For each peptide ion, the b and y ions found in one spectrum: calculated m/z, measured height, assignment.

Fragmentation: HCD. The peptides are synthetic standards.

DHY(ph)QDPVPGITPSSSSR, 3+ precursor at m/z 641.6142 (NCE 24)
[310.65]=3.00 [y6^2],
[361.18]=3.00 [y7^2],
[370.11]=1.00 [b5^2],
[418.63]=11.00 [b6^2],
[468.17]=3.00 [b7^2],
[494.76]=100.00 [y10^2],
[545.21]=1.00 [b9^2],
[601.75]=1.00 [b10^2],
[620.30]=21.00 [y6],
[624.18]=2.00 [b4],
[652.27]=2.00 [b11^2],
[721.35]=10.00 [y7],
[739.21]=17.00 [b5],
[834.43]=2.00 [y8],
[836.26]=7.00 [b6],
[891.45]=4.00 [y9],
[935.33]=52.00 [b7],
[988.51]=29.00 [y10],
[1089.40]=1.00 [b9],
[1202.49]=1.00 [b10]

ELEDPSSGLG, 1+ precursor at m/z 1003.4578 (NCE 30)
[243.13]=10.00 [b2],
[333.18]=6.00 [y4],
[372.18]=3.00 [b3],
[487.20]=12.00 [b4],
[517.26]=100.00 [y6],
[584.26]=5.00 [b5],
[632.29]=14.00 [y7],
[671.29]=9.00 [b6],
[758.32]=10.00 [b7],
[761.33]=5.00 [y8],
[815.34]=17.00 [b8],
[928.43]=17.00 [b9]

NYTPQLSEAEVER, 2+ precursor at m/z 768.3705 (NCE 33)
[175.12]=9.00 [y1],
[278.11]=50.98 [b2],
[304.16]=3.00 [y2],
[379.16]=21.00 [b3],
[403.23]=7.00 [y3],
[532.27]=4.00 [y4],
[579.29]=33.01 [y10^2],
[603.31]=13.00 [y5],
[629.82]=7.00 [y11^2],
[732.35]=8.00 [y6],
[819.38]=35.01 [y7],
[932.47]=29.00 [y8],
[1060.53]=10.00 [y9],
[1157.58]=100.00 [y10],
[1258.63]=13.00 [y11]

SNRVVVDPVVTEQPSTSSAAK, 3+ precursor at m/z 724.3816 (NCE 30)
[147.11]=8.00 [y1],
[202.08]=2.00 [b2],
[218.15]=3.00 [y2],
[374.70]=12.00 [y8^2],
[376.22]=4.00 [y4],
[385.71]=7.00 [b7^2],
[434.24]=34.01 [b8^2],
[438.72]=2.00 [y9^2],
[457.25]=4.00 [b4],
[463.25]=7.00 [y5],
[483.77]=15.00 [b9^2],
[533.31]=5.00 [b10^2],
[556.32]=7.00 [b5],
[564.30]=3.00 [y6],
[583.83]=4.00 [b11^2],
[651.33]=9.00 [y7],
[655.39]=15.00 [b6],
[748.38]=100.00 [y8],
[770.42]=58.01 [b7],
[867.47]=10.00 [b8],
[876.44]=13.00 [y9],
[966.54]=50.98 [b9],
[1005.48]=15.00 [y10],
[1065.61]=18.99 [b10],
[1106.53]=23.00 [y11],
[1166.65]=3.00 [b11],
[1205.60]=13.00 [y12],
[1295.70]=5.00 [b12]

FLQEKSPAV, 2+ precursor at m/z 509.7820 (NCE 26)
[118.09]=25.00 [y1],
[189.12]=3.00 [y2],
[261.16]=50.98 [b2],
[286.18]=20.00 [y3],
[367.20]=2.00 [b6^2],
[373.21]=10.00 [y4],
[379.71]=27.00 [y7^2],
[389.22]=14.00 [b3],
[415.72]=13.00 [b7^2],
[436.25]=15.00 [y8^2],
[451.24]=11.00 [b8^2],
[501.30]=15.00 [y5],
[518.26]=6.00 [b4],
[630.35]=42.99 [y6],
[646.36]=4.00 [b5],
[733.39]=17.00 [b6],
[758.40]=100.00 [y7],
[830.44]=1.00 [b7],
[871.49]=10.00 [y8],
[901.48]=33.01 [b8]